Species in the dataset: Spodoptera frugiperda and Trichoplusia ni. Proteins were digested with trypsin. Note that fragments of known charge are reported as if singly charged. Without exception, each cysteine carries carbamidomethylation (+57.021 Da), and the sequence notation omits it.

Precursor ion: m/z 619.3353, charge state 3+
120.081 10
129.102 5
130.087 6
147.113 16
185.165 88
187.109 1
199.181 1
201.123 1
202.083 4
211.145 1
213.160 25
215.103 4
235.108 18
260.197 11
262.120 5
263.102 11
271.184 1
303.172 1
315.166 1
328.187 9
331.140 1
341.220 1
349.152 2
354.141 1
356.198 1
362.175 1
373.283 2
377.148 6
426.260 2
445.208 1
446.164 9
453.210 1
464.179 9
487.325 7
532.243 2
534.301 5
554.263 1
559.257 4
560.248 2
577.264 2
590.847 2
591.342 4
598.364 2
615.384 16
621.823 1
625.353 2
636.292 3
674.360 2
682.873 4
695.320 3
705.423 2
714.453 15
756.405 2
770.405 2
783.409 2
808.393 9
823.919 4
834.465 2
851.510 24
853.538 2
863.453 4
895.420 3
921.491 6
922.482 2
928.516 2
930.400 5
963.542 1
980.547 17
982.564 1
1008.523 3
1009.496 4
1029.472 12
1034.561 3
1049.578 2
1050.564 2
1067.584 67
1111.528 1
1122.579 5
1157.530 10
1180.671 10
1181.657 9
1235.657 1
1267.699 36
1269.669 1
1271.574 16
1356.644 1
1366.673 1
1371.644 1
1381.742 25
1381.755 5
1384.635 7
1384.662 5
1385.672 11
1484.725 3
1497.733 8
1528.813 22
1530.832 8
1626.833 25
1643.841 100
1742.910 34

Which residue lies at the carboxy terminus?
The residue is lysine (K).

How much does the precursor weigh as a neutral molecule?
1854.984 Da, which is the difference m/z − 1.00728 multiplied by 3.

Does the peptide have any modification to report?
No.

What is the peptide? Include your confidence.
IVDFNSLSEHVQNLIK [99%]

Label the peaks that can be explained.
| m/z | ion |
|---|---|
| 120.081 | imm. F |
| 129.102 | y1-18 |
| 130.087 | y1-17 |
| 147.113 | y1 |
| 185.165 | a2 |
| 187.109 | internal-VD-28 |
| 201.123 | internal-SL |
| 202.083 | internal-NS |
| 213.160 | b2 |
| 215.103 | internal-VD |
| 235.108 | internal-DF-28 |
| 260.197 | y2 |
| 262.120 | internal-FN |
| 263.102 | internal-DF |
| 315.166 | internal-NSL |
| 328.187 | b3 |
| 331.140 | internal-FNS-18 |
| 341.220 | internal-NLI |
| 349.152 | internal-FNS |
| 354.141 | internal-SEH |
| 373.283 | y3 |
| 377.148 | internal-DFN |
| 426.260 | y7^2+ |
| 453.210 | internal-SEHV |
| 464.179 | internal-DFNS |
| 487.325 | y4 |
| 534.301 | y9^2+ |
| 615.384 | y5 |
| 625.353 | y11-18^2+ |
| 714.453 | y6 |
| 756.405 | y13-17^2+ |
| 851.510 | y7 |
| 863.453 | y15-17^2+ |
| 980.547 | y8 |
| 1049.578 | y9-18 |
| 1050.564 | y9-17 |
| 1067.584 | y9 |
| 1180.671 | y10 |
| 1267.699 | y11 |
| 1381.742 | y12 |
| 1528.813 | y13 |
| 1643.841 | y14 |
| 1742.910 | y15 |